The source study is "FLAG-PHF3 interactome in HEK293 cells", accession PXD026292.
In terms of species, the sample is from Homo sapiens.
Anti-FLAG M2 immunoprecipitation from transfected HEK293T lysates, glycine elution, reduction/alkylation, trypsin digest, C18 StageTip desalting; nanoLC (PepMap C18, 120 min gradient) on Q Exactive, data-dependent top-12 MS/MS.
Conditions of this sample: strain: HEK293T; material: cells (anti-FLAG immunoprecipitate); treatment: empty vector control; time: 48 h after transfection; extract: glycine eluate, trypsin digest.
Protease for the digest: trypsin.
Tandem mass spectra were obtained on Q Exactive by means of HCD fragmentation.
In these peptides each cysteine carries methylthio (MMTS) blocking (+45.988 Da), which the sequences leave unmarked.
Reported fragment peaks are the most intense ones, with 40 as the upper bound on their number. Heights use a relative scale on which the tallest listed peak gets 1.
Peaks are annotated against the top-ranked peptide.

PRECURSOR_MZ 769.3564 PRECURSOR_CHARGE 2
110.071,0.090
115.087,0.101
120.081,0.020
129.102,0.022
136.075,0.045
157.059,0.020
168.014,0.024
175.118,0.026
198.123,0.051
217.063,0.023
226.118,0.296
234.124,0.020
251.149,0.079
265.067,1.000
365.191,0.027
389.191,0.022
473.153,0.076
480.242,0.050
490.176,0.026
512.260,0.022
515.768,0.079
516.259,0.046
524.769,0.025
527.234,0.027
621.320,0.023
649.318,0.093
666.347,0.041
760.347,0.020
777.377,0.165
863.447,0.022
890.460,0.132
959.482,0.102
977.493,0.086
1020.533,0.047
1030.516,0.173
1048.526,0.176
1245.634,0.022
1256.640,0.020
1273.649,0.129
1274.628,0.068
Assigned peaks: 168.014 (y1), 265.067 (y2), 490.176 (y4), 251.149 (b2), 365.191 (b3), 512.260 (b4), 649.318 (b5), 777.377 (b6), 389.191 (b6 2+), 890.460 (b7), 977.493 (b8), 1048.526 (b9), 524.769 (b9 2+), 1273.649 (b11), 473.153 (y4-NH3), 959.482 (b8-H2O), 480.242 (b8-H2O 2+), 1030.516 (b9-H2O), 515.768 (b9-H2O 2+), 516.259 (b9-NH3 2+), 621.320 (a5), 1020.533 (a9), 760.347 (precursor-H2O 2+), 198.123 (internal PQ-CO), 226.118 (internal PQ), 527.234 (internal NFHQ), 110.071 (H immonium), 120.081 (F immonium)
Candidate: LHNFHQLSAPQPC
Certainty: 99%
Mods: only the fixed ones; Theoretical neutral mass: 1536.6966 Da; Precursor error: +1.1 ppm; Share of listed intensity explained: 88%; Bonds covered: 10 of 12; Precursor neutral mass: 1536.698 Da; Residues the ladder does not order: L1-H2, P10-Q11